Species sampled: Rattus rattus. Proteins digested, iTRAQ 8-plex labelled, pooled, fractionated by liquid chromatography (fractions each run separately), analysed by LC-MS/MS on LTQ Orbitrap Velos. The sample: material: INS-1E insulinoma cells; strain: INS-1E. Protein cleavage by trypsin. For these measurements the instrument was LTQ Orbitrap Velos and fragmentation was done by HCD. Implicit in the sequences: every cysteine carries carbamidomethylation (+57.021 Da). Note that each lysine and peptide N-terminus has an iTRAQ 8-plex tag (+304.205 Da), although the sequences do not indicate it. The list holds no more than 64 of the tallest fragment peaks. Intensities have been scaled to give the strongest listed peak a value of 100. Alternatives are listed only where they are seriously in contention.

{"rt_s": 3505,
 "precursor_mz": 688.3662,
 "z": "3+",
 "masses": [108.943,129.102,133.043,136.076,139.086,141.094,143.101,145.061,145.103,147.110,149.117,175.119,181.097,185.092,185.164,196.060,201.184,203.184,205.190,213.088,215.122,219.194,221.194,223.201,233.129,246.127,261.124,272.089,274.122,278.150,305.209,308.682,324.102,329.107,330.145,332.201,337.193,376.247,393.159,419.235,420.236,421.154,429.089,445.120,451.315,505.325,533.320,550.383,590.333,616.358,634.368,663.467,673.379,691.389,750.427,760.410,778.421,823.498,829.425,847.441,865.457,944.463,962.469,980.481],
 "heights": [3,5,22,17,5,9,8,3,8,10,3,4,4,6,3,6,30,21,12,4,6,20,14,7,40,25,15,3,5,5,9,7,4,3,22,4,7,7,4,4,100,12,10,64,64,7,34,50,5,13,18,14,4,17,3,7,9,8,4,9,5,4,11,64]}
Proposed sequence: DITGSSDPYCIVK (confidence 0.99)
Modified residues: only the fixed ones
Theoretical neutral mass: 2062.0866 Da
Precursor mass error: -4.8 ppm
Explained intensity: 64%
Observed mass: 2062.077 Da
Identified fragments:
ion	m/z
imm. C(cam)	133.043
imm. Y	136.076
int GS	145.061
int DP-CO	185.092
int DP	213.088
int PY-CO	233.129
int CI-CO	246.127
int PY	261.124
int CI	274.122
intact tag	305.209
int YC	324.102
b1	420.236
int PYC	421.154
y1	451.315
a2	505.325
b2	533.320
y2	550.383
b3-H2O	616.358
b3	634.368
y3	663.467
b4-H2O	673.379
b4	691.389
a5	750.427
b5-H2O	760.410
b5	778.421
y4	823.498
b6-H2O	847.441
b6	865.457
b7-H2O	962.469
b7	980.481